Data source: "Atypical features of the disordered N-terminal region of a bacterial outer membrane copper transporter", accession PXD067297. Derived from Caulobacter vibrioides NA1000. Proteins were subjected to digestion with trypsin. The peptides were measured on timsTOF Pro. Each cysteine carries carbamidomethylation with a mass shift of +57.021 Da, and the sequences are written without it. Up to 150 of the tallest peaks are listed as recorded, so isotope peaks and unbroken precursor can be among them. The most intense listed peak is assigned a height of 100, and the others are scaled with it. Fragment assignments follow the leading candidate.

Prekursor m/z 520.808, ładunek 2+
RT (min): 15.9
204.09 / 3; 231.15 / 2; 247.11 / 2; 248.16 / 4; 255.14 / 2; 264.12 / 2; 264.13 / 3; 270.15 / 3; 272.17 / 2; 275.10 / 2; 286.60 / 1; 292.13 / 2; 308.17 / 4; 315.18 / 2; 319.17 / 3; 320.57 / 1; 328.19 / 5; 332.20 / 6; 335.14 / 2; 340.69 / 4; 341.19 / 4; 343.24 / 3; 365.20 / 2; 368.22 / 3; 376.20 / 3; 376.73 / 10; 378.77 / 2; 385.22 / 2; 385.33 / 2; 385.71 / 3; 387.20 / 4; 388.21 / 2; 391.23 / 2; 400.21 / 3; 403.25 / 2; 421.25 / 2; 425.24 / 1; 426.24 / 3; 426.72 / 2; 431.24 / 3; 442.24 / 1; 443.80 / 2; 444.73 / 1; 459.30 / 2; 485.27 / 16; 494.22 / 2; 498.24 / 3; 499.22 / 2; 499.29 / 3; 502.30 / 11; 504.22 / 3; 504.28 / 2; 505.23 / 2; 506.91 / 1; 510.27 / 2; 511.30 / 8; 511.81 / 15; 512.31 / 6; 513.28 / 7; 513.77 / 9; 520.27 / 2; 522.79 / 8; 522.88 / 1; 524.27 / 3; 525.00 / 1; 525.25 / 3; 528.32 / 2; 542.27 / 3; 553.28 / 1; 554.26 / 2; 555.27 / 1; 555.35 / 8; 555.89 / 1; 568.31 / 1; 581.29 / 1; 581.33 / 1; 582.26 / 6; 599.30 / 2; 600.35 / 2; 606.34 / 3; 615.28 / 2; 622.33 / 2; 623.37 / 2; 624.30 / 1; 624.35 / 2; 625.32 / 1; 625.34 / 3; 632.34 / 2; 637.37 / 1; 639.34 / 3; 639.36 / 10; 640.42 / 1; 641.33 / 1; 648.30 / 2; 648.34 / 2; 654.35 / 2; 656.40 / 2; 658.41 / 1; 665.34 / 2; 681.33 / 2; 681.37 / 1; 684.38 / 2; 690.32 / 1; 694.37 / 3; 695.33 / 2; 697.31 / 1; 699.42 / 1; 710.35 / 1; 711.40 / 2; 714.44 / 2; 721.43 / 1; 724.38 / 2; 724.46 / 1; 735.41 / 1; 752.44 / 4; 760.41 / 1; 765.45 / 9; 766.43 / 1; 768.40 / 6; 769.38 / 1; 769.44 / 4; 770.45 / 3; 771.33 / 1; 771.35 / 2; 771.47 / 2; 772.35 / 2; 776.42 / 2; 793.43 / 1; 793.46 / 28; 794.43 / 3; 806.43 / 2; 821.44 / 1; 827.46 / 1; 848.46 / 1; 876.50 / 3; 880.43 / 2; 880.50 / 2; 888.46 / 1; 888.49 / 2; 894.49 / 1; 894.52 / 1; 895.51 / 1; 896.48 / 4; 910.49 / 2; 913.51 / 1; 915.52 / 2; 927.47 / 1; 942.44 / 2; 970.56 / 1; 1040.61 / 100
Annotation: 248.16 -> y2 +TK; 555.35 -> y5 +PPI; 656.40 -> y6 +T; 385.22 -> b3 +LRD; 340.69 -> b6 2+ +TPP; 793.46 -> b7 +I; 894.49 -> b8 +T; 343.24 -> y3-H2O; 910.49 -> y8-NH3; 776.42 -> b7-NH3; 876.50 -> b8-H2O; 511.81 -> prec-H2O 2+; 1040.61 -> prec; 512.31 -> prec-H2O 2+ iso1
Interpretation: LRDTPPITK
Estimated confidence: high, 90%
Competing matches: none
PTMs: none
Species: Caulobacter vibrioides
Neutral mass: 1039.601 Da
Residues whose order the peaks leave open: L1-D3